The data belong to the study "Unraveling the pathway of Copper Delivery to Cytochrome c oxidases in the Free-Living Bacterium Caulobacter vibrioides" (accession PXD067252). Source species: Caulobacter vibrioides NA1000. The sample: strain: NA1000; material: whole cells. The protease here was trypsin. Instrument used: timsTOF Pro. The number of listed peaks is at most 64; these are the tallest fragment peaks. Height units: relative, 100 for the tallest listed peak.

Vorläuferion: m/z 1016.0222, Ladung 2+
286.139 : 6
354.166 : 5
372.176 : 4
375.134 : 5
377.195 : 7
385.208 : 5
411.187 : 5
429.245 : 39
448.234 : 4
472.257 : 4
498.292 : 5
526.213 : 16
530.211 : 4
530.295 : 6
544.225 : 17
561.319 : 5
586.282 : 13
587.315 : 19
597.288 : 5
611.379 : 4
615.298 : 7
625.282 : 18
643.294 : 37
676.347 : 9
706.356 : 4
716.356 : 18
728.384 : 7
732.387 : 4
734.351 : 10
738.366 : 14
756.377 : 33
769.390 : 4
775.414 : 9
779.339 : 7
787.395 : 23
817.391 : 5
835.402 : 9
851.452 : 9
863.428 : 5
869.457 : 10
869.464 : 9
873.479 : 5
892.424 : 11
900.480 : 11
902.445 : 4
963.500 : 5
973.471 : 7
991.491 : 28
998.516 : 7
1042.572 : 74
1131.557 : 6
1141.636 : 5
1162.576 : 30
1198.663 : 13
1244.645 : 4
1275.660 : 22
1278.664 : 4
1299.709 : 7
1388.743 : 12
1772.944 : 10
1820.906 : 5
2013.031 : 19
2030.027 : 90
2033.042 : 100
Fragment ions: 429.245: y4 | 530.295: y5 +T | 587.315: y6 +G | 716.356: y7 +E | 787.395: y8 +A | 900.480: y9 +I | 1162.576: y11 +FD | 1275.660: y12 +L | 1388.743: y13 +I | 1772.944: y17 | 372.176: b3 +EEL | 544.225: b5 +GD | 643.294: b6 +V | 756.377: b7 +I | 869.464: b8 +L | 1131.557: b10 +FD | 1244.645: b11 +I | 769.390: y8-18 | 354.166: b3-18 | 411.187: b4-18 | 526.213: b5-18 | 625.282: b6-18 | 738.366: b7-18 | 851.452: b8-18 | 998.516: b9-18 | 615.298: a6 | 728.384: a7 | 286.139: int(LGD) | 385.208: int(LGDV)
Candidates, best first: {"EELGDVILFDIAEGTPQGK": "very strong, 99%"}
Share of listed intensity explained: 44% | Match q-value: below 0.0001 | From protein: Malate dehydrogenase (mdh, B8GVT2) | Species: Caulobacter vibrioides | Precursor neutral mass: 2030.030 Da